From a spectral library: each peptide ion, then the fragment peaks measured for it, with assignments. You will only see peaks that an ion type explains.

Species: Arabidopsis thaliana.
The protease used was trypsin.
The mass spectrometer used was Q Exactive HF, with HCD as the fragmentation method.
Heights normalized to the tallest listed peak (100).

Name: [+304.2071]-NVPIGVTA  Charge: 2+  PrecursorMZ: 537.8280
(173.092, 10) <y2-H2O>
(191.103, 31) <y2>
(258.146, 5) <internal GVT>
(268.166, 9) <internal PIG>
(305.214, 36) <intact tag>
(419.257, 46) <b1>
(490.331, 22) <a2>
(518.326, 100) <b2>
(615.379, 5) <b3>
(700.469, 5) <a4>
(728.462, 10) <b4>
(785.484, 27) <b5>
Confidence in the match: good, 95%

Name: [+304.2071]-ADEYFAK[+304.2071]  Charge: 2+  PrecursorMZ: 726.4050
(120.081, 31) <imm. F>
(136.076, 100) <imm. Y>
(305.214, 65) <intact tag>
(348.257, 4) <a1>
(376.251, 8) <b1>
(451.320, 21) <y1>
(491.278, 12) <b2>
(522.358, 10) <y2>
(620.321, 11) <b3>
(669.425, 7) <y3>
(755.389, 5) <a4>
(783.384, 10) <b4>
(930.452, 8) <b5>
(961.534, 4) <y5>
(1001.487, 4) <b6>
Confidence in the match: firm, 99%

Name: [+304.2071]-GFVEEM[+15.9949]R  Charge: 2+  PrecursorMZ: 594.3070
(102.055, 11) <imm. E>
(112.087, 13) <imm. R-NH3>
(120.081, 8) <imm. F>
(158.092, 17) <y1-NH3>
(175.119, 52) <y1>
(258.156, 63) <y2-CH4SO>
(305.214, 17) <intact tag>
(322.154, 12) <y2>
(362.236, 27) <b1>
(387.199, 20) <y3-CH4SO>
(509.305, 21) <b2>
(562.307, 100) <parent-CH4SO 2+>
(580.377, 9) <a3>
(608.372, 19) <b3>
(709.424, 5) <a4>
(737.416, 31) <b4>
(838.464, 11) <a5>
(866.459, 22) <b5>
Confidence in the match: firm, 99%

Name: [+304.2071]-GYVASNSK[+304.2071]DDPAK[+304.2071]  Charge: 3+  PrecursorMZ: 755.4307
(305.214, 20) <intact tag>
(362.236, 13) <b1>
(451.320, 30) <y1>
(497.305, 6) <a2>
(522.358, 5) <y2>
(525.299, 18) <b2>
(596.373, 6) <a3>
(619.410, 100) <y3>
(624.368, 18) <b3>
(695.405, 14) <b4>
(708.407, 3) <b8 2+>
(734.438, 14) <y4>
(765.924, 10) <b9 2+>
(782.438, 6) <b5>
(785.443, 4) <y9 2+>
(820.956, 4) <y10 2+>
(823.437, 38) <b10 2+>
(849.464, 7) <y5>
(896.479, 7) <b6>
(907.481, 5) <b12 2+>
(1645.866, 6) <b10>
Confidence in the match: firm, 99%